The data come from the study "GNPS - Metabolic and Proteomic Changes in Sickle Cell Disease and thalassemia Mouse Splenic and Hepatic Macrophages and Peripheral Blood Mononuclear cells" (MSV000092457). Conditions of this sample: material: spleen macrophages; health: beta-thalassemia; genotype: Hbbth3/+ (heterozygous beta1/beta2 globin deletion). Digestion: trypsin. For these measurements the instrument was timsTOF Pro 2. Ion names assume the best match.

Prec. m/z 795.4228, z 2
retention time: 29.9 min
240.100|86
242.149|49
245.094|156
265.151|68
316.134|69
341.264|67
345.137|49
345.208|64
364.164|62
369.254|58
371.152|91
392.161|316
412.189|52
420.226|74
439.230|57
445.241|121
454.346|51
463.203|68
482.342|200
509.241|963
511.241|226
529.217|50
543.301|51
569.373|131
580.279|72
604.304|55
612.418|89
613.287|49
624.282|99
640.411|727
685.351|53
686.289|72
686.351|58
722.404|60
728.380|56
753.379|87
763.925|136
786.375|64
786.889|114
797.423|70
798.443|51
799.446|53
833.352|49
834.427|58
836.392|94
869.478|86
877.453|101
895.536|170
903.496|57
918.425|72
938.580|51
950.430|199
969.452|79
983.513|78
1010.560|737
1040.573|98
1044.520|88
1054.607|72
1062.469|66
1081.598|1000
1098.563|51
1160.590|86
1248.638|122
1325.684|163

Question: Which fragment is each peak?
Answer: [(265.151, "y(2) +FV"), (412.189, "y(3) +M(+15.99)"), (509.241, "y(4) +P"), (580.279, "y(5) +A"), (950.430, "y(9)"), (369.254, "b(3) +RVI"), (482.342, "b(4) +I"), (569.373, "b(5) +S"), (640.411, "b(6) +A"), (895.536, "b(9) +PSA"), (1010.560, "b(10) +D"), (1081.598, "b(11) +A"), (1325.684, "b(13) +PM(+15.99)"), (445.241, "y(4)-CH4SO"), (341.264, "a(3)"), (454.346, "a(4)"), (612.418, "a(6)"), (245.094, "int(PM(+15.99))"), (316.134, "int(APM(+15.99))"), (345.137, "int(SADA)"), (371.152, "int(PSAD)"), (392.161, "int(PM(+15.99)F)"), (463.203, "int(APM(+15.99)F)")]

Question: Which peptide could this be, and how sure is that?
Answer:
* RVIISAPSADAPM(+15.99)FV - 95%

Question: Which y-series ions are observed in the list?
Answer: y2, y3, y4, y5 and y9.

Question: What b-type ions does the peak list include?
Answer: b3, b4, b5, b6, b9, b10, b11 and b13.

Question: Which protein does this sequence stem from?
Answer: Glyceraldehyde-3-phosphate dehydrogenase (Gapdh, P16858), residues 116 to 130 (not unique: other genes encoding it, 4).